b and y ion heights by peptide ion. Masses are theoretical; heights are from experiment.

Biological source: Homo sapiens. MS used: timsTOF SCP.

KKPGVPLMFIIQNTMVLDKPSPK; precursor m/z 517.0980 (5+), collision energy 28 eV
354.250; 79 (b3)
392.732; 63 (y7^2)
428.250; 51 (y4)
499.796; 54 (b9^2)
510.340; 47 (b5)
556.338; 95 (b10^2)
558.310; 100 (y10^2)
671.372; 58 (y6)
720.477; 54 (b7)
784.455; 54 (b14^2)
784.456; 73 (y7)
851.517; 43 (b8)
883.525; 56 (y8)
998.586; 59 (b9)
1014.565; 35 (y9)
1115.613; 48 (y10)

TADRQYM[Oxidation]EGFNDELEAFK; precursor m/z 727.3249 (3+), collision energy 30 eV
294.181; 56 (y2)
365.218; 73 (y3)
368.175; 58 (b6^2)
441.692; 54 (b7^2)
444.220; 75 (b4)
483.232; 100 (y8^2)
494.261; 26 (y4)
506.214; 70 (b8^2)
534.724; 54 (b9^2)
556.767; 37 (y9^2)
572.279; 57 (b5)
607.345; 27 (y5)
608.259; 88 (b10^2)
649.799; 55 (y11^2)
665.280; 75 (b11^2)
722.794; 91 (b12^2)
723.316; 48 (y12^2)
735.342; 78 (b6)
736.388; 43 (y6)
851.415; 38 (y7)
882.377; 31 (b7)
908.378; 57 (b15^2)
965.457; 80 (y8)
1004.441; 72 (y16^2)
1011.420; 58 (b8)
1039.960; 49 (y17^2)
1068.442; 32 (b9)
1112.526; 25 (y9)
1169.547; 20 (y10)
1298.590; 40 (y11)

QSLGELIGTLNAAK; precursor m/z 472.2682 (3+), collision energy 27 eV
329.182; 88 (b3)
386.203; 85 (b4)
403.230; 64 (y4)
515.246; 93 (b5)
617.362; 87 (y6)
628.330; 75 (b6)
674.383; 100 (y7)

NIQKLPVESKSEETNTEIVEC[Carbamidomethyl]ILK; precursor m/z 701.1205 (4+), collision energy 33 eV
484.288; 79 (b4)
533.312; 55 (y4)
597.372; 48 (b5)
660.347; 56 (y11^2)
662.354; 100 (y5)
677.372; 52 (b12^2)
761.423; 25 (y6)
789.390; 36 (y13^2)
792.417; 74 (b14^2)
793.493; 27 (b7)
849.439; 82 (b15^2)
874.507; 39 (y7)
899.963; 52 (b16^2)
964.484; 83 (b17^2)
1003.549; 47 (y8)
1104.597; 39 (y9)
1353.737; 65 (b12)

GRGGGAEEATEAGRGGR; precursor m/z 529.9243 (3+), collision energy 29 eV
287.164; 69 (y6^2)
289.162; 42 (y3)
328.173; 55 (b4)
351.686; 6 (y7^2)
357.662; 91 (b8^2)
393.180; 70 (b9^2)
402.210; 53 (y8^2)
437.728; 75 (y9^2)
456.231; 70 (b6)
502.249; 67 (y10^2)
502.284; 42 (y5)
508.226; 6 (b11^2)
566.771; 45 (y11^2)
573.322; 70 (y6)
585.274; 42 (b7)
630.800; 61 (y13^2)
650.305; 78 (b14^2)
678.816; 66 (b15^2)
687.821; 100 (y15^2)
702.364; 29 (y7)
714.317; 26 (b8)
785.354; 36 (b9)
803.412; 60 (y8)
886.401; 37 (b10)

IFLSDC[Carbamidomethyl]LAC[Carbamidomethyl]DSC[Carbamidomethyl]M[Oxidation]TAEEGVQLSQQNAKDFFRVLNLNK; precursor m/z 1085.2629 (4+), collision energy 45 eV
261.156; 100 (y2)
261.160; 46 (b2)
374.240; 54 (y3)
374.244; 30 (b3)
488.283; 50 (y4)
601.367; 63 (y5)

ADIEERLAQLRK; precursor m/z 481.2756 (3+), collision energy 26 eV
416.298; 32 (y3)
507.314; 45 (y8^2)
544.357; 33 (y4)
571.836; 48 (y9^2)
628.378; 32 (y10^2)
685.891; 100 (y11^2)